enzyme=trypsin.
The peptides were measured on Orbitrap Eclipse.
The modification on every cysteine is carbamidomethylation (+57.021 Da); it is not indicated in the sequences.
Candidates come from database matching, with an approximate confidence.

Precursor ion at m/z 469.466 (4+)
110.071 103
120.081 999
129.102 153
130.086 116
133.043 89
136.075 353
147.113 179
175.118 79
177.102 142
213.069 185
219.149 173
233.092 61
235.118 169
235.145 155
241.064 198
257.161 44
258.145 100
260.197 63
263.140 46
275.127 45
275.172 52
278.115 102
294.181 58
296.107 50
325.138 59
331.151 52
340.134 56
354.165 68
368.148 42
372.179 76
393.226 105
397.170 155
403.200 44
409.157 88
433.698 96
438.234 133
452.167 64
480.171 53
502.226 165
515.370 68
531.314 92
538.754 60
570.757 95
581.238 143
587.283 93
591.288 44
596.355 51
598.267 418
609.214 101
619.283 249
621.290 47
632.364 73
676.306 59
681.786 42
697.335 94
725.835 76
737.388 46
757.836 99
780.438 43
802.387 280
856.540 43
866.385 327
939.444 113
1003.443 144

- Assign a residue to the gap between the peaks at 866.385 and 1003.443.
  The difference is 137.058, which corresponds to histidine (H), residue mass 137.059.

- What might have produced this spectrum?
  GGFVYNPHHPNM[Oxidation]DFAR 0.99

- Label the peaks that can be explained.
  120.08 [immonium F], 136.08 [immonium Y], 866.39 [y7], 802.39 [y7-CH4SO], 619.28 [y10 2+], 502.23 [y8 2+], 1003.44 [y8], 939.44 [y8-CH4SO], 393.23 [y3], 110.07 [immonium H], 757.84 [y12 2+], 433.70 [y7 2+], 570.76 [y9 2+], 587.28 [y10-CH4SO 2+], 175.12 [y1], 725.84 [y12-CH4SO 2+], 372.18 [internal PHH], 538.75 [y9-CH4SO 2+], 676.31 [y11 2+], 591.29 [y5-CH4SO]

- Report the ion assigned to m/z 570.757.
  Ion y9 2+ is the peak at m/z 570.757: the last 9 residues (HHPNMDFAR), charge 2+.

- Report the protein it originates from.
  Inner membrane complex protein 24 (TGME49_258470, A0A125YLP9), residues 187 to 202.

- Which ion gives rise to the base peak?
  The peak at m/z 120.081 is the ion immonium F, which here means the immonium ion of phenylalanine.

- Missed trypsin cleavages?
  Missed sites: 0.